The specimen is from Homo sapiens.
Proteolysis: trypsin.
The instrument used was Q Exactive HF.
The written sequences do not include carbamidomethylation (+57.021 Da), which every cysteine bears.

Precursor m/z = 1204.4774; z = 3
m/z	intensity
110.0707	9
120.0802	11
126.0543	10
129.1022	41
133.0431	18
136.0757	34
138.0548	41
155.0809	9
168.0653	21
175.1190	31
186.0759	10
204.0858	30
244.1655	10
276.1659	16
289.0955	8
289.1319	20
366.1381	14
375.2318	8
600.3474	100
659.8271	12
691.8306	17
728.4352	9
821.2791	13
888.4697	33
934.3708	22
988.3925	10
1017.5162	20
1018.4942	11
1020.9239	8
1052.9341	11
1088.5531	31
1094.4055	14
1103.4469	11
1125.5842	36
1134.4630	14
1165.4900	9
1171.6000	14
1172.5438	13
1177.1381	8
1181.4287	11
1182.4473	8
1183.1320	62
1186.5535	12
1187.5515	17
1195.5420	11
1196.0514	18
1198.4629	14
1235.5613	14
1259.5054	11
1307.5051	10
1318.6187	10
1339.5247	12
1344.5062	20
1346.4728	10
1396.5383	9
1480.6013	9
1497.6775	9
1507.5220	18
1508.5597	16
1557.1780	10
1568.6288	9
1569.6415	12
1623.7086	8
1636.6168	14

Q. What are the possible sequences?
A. KCQCDELCSYYQ[Deamidated]SCCTDYTAECKPQVTR
Probability: 0.95

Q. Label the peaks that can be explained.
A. imm C(cam) at 133.0431 | imm Y at 136.0757 | y1 at 175.1190 | y2 at 276.1659 | int. CQ at 289.0955 | b2 at 289.1319 | y3 at 375.2318 | y5 at 600.3474 | y6 at 728.4352 | b6 at 821.2791 | y7 at 888.4697 | b7 at 934.3708 | y8 at 1017.5162 | y17++ at 1052.9341 | y9 at 1088.5531 | b8 at 1094.4055 | y18++ at 1134.4630 | y10-H2O at 1171.6000 | b9 at 1181.4287 | prec-H2O+++ at 1198.4629 | y20++ at 1259.5054 | y21++ at 1339.5247 | b10 at 1344.5062 | b12 at 1636.6168

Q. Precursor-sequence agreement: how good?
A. Error in ppm: -3.7 (calculated m/z 1204.4819).